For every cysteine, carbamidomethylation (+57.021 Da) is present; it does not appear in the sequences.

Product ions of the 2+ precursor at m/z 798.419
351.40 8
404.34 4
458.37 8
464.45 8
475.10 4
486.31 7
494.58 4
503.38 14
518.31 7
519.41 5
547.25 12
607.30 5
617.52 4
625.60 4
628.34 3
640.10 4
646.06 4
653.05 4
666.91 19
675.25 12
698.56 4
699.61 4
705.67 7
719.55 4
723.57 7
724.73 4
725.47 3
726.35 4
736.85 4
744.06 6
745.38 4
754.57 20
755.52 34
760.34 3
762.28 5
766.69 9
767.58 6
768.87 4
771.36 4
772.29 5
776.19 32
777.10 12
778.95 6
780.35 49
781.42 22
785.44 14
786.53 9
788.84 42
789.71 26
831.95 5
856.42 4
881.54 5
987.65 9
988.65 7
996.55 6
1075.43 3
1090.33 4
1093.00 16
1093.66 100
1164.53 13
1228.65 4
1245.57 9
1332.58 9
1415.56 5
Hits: {"VFANAPDSACVIGLR(+6)": 0.99}
Modified residues: a heavy SILAC label on R15
Chemical formula: C63[13C]6H112N20O21S
Monoisotopic mass: 1594.8233 Da
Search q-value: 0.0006
Protein's organism: Mus musculus
Stretches of unproven order: V1-F2, S8-A9, C10-V11, G13-R15
Peak labels: 351.40 [y3], 404.34 [a4], 464.45 [y4], 486.31 [b5-NH3], 503.38 [b5], 547.25 [y10^2], 640.10 [y12^2], 675.25 [y13^2], 723.57 [y6], 724.73 [y6+i], 785.44 [b8-NH3], 786.53 [b8-NH3+i], 856.42 [b9-NH3], 881.54 [y8], 996.55 [y9], 1093.66 [y10], 1164.53 [y11], 1228.65 [b12-NH3], 1245.57 [b12]

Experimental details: This sample is of Mus musculus origin. Experimental condition: strain: TtT/GF; material: cultured cells; silac mix: vehicle (light) and TGFβ (heavy); fraction: fraction 13. Digestion protease: trypsin. The spectra were recorded on LTQ Orbitrap. Fragment tolerance: 0.5 m/z.